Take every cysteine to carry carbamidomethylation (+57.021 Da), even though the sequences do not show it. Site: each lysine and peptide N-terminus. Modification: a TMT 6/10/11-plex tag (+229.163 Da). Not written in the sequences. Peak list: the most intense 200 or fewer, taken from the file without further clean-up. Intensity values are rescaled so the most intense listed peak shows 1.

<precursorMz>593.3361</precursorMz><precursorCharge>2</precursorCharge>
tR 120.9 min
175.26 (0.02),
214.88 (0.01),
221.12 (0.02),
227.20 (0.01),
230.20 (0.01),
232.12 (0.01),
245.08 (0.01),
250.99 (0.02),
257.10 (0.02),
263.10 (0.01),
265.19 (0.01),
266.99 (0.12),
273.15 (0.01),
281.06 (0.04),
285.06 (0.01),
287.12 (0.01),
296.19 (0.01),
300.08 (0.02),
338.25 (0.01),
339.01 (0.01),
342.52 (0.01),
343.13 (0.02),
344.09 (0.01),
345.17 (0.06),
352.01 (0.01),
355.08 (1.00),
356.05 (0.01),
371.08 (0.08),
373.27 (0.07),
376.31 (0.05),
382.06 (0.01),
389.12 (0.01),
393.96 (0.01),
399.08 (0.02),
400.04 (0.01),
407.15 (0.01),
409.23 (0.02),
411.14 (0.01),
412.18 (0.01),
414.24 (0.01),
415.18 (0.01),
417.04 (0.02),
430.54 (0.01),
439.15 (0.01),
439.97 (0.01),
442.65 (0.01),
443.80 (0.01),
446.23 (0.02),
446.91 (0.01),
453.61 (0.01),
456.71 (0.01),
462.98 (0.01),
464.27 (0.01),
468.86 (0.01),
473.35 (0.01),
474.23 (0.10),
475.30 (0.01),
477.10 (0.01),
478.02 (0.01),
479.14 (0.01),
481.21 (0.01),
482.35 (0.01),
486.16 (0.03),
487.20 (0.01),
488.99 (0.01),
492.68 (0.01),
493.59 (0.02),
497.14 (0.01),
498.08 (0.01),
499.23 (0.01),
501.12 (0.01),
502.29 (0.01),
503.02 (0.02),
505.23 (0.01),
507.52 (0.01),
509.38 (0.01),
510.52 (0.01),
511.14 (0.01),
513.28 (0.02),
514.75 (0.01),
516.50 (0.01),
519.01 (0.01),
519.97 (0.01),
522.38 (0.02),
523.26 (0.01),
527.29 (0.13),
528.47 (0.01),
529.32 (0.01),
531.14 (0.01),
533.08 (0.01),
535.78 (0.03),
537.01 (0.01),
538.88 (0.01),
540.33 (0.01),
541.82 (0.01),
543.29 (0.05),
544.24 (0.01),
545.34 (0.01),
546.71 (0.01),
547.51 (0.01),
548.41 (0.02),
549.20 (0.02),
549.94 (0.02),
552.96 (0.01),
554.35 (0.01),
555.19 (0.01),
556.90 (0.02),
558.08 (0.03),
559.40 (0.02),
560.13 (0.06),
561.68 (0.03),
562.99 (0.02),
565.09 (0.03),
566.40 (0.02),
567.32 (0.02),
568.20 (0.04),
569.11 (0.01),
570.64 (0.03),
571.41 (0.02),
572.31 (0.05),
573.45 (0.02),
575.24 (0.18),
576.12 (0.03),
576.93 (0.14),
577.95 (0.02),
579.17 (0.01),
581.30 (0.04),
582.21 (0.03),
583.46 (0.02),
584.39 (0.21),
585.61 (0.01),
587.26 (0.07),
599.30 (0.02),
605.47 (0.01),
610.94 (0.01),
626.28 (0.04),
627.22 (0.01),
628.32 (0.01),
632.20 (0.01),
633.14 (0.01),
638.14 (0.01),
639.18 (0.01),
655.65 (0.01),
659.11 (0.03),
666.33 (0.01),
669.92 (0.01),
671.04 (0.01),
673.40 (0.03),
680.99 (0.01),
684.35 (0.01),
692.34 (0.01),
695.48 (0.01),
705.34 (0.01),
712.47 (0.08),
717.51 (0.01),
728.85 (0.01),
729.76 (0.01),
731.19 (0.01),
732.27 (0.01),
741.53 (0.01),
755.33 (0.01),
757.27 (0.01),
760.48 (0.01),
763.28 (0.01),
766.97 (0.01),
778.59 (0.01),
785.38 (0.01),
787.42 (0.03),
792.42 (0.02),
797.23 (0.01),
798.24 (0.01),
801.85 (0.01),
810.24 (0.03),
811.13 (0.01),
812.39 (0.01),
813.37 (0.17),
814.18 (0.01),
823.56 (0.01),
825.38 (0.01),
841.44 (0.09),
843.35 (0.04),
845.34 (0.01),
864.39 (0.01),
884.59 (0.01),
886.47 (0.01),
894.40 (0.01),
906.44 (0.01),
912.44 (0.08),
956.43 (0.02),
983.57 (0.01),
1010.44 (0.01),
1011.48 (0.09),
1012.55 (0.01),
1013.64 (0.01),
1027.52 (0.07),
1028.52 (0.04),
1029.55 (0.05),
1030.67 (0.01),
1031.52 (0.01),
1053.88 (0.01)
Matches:
1) DELPEVVR - firm
Calculated mass: 1184.6604 Da
Mass error: -2.3 ppm
Matched intensity: 41%
Cleavages seen: 6 of 7
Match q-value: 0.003
Source protein: D-beta-hydroxybutyrate dehydrogenase, mitochondrial (Bdh1, P29147)
Protein positions: 262-269
Specificity: one end was not made by the enzyme
Stretches of unproven order: P4-E5
Ions assigned:
257.10 y2-NH3
345.17 b1
355.08 y3-H2O
356.05 y3-H2O 13C
373.27 y3
446.23 a2
474.23 b2
475.30 b2 13C
581.30 y5-H2O
584.39 parent-H2O^2
587.26 b3
599.30 y5
712.47 y6
813.37 b5
814.18 b5 13C
841.44 y7
912.44 b6
1011.48 b7
1012.55 b7 13C

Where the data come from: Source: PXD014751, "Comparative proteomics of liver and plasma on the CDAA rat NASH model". organism=Rattus norvegicus. Sample details: strain: Han Wistar (RjHan:WI); time: 12 weeks on diet; diet: CDAA and CSAA animals mixed in one TMT plex. Protease for the digest: trypsin. Fragmentation was carried out by CID, with Orbitrap Fusion Lumos as the instrument. Expect fragment mass errors of up to 0.5 m/z.